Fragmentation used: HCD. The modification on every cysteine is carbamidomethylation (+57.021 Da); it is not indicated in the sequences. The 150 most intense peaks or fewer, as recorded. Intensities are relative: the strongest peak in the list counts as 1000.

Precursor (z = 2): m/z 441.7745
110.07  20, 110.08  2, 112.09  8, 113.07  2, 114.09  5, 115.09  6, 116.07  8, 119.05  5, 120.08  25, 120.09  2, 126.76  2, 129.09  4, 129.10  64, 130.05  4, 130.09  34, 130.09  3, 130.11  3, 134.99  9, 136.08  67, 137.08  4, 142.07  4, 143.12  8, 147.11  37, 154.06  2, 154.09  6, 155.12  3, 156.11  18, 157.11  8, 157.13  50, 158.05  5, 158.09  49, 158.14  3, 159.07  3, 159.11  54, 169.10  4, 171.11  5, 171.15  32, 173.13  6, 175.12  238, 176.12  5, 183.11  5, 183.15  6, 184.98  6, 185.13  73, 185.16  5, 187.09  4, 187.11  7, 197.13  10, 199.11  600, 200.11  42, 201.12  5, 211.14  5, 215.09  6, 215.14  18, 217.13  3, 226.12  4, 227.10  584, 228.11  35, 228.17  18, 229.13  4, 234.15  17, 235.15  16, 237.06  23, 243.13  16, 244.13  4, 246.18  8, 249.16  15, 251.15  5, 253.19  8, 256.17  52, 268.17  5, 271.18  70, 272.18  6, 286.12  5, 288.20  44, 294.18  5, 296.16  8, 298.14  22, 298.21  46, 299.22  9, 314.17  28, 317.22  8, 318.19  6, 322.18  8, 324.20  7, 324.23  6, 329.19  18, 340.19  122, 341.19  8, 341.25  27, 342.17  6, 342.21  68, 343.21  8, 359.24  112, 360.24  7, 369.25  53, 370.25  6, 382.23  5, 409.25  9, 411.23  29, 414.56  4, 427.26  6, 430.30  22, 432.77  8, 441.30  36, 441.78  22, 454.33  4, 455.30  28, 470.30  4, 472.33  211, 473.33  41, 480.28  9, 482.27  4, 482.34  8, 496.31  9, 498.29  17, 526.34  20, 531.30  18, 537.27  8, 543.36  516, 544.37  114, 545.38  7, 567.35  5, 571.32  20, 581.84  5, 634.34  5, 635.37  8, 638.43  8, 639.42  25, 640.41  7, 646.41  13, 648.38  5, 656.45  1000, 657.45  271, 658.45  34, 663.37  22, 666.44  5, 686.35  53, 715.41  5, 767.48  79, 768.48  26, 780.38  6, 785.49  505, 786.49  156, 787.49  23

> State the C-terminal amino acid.
Arginine, i.e. R.

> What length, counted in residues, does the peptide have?
8 amino acid residues.

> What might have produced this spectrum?
  PELALALR (99%)

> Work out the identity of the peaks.
y1 (175.12); y2 (288.20); y3 (359.24); y4 (472.33); y5 (543.36); y6 (656.45); y7 (785.49); b2 (227.10); b3 (340.19); b4 (411.23); y1-H2O (157.11); y1-NH3 (158.09); y2-NH3 (271.18); y3-NH3 (342.21); y4-NH3 (455.30); y5-NH3 (526.34); y6-NH3 (639.42); y7-H2O (767.48); a2 (199.11); precursor-H2O(2+) (432.77); precursor(2+) (441.78); LA-CO internal (157.13); LA internal (185.13); EL-CO internal (215.14); EL internal (243.13); ALA internal (256.17); ELA-H2O internal (296.16); LAL internal (298.21); ELA internal (314.17); LALA internal (369.25); ELAL internal (427.26); R-NH3 immonium (112.09); LA-CO internal+i (158.14); y1+i (176.12); a2+i (200.11); b2+i (228.11); LAL internal+i (299.22); b3+i (341.19); y3-NH3+i (343.21); y3+i (360.24); LALA internal+i (370.25); y4+i (473.33); y5+i (544.37); y6+i (657.45); y6+2i (658.45); y7-H2O+i (768.48); y7+i (786.49); y7+2i (787.49)

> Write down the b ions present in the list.
b2, b3 and b4.

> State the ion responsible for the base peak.
That's y6 at m/z 656.45, in other words the last 6 residues (LALALR), charge 1+.

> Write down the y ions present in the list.
y1, y2, y3, y4, y5, y6 and y7.

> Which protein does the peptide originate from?
26S proteasome non-ATPase regulatory subunit 4 (PSMD4, P55036), residues 214 to 221.